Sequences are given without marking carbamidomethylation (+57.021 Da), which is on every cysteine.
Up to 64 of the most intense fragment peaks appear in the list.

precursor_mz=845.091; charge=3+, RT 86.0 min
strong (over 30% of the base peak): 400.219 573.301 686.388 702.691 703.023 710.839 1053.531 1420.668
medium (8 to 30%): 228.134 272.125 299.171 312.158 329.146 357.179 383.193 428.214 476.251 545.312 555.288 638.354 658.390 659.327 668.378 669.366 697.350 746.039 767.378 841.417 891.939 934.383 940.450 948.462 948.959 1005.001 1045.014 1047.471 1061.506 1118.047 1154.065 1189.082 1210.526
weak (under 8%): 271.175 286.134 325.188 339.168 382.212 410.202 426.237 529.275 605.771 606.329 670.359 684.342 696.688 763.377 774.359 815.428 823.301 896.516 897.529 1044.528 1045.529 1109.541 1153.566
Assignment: GVAAEPINTFLPLYICDAHFER
Confidence: 99%
Mods: only the fixed ones
Monoisotopic mass: 2532.2471 Da
Explained peaks:
b3 228.134
a4 271.175
int. AAE 272.125
y4-NH3++ 286.134
b4 299.171
int. PIN 325.188
a5 400.219
b5-H2O 410.202
int. PINT 426.237
b5 428.214
int. INTF 476.251
int. PINTF 573.301
y9++ 605.771
b7 638.354
y5 659.327
int. PINTFL 686.388
y11++ 710.839
y12++ 767.378
y6 774.359
y7 934.383
y15++ 948.462
y15++ 13C 948.959
y16++ 1005.001
y17-H2O++ 1044.528
y17-NH3++ 1045.014
y8 1047.471
y17++ 1053.531
y18-NH3++ 1109.541
y18++ 1118.047
y19++ 1153.566
y19++ 13C 1154.065
y20++ 1189.082
y9 1210.526
y11 1420.668

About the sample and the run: Sample source (organism): Adineta vaga. The proteins had been digested by trypsin. The data come from timsTOF Pro.